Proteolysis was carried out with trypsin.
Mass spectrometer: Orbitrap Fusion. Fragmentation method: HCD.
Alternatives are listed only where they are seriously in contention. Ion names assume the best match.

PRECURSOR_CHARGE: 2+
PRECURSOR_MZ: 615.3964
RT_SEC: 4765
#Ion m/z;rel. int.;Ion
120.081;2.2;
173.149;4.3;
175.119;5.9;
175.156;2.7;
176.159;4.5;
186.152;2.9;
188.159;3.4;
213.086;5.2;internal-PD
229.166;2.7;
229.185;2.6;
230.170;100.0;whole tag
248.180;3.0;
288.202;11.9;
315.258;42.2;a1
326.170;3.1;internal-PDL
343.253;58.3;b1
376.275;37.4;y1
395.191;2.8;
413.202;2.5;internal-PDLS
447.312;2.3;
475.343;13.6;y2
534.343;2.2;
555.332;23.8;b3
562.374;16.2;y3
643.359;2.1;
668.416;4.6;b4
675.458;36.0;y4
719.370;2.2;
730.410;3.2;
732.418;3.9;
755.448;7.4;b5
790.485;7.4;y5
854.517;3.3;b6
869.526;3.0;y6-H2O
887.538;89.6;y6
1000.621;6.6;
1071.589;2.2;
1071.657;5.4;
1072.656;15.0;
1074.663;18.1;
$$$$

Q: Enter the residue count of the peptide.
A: Number of residues: 7.

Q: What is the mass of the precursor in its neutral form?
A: It is 1228.778 Da, since (m/z − 1.00728) × 2 gives that value.

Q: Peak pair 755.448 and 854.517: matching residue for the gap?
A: Delta = 99.069; match: valine (V) (residue mass 99.068).

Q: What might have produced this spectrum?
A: (tmt)-LPDLSVK(tmt)
Confidence in the match: fairly confident, 85%
Close rivals: (tmt)-LPDISVK(tmt), doubtful, 10%
I/L variants: identical fragment masses.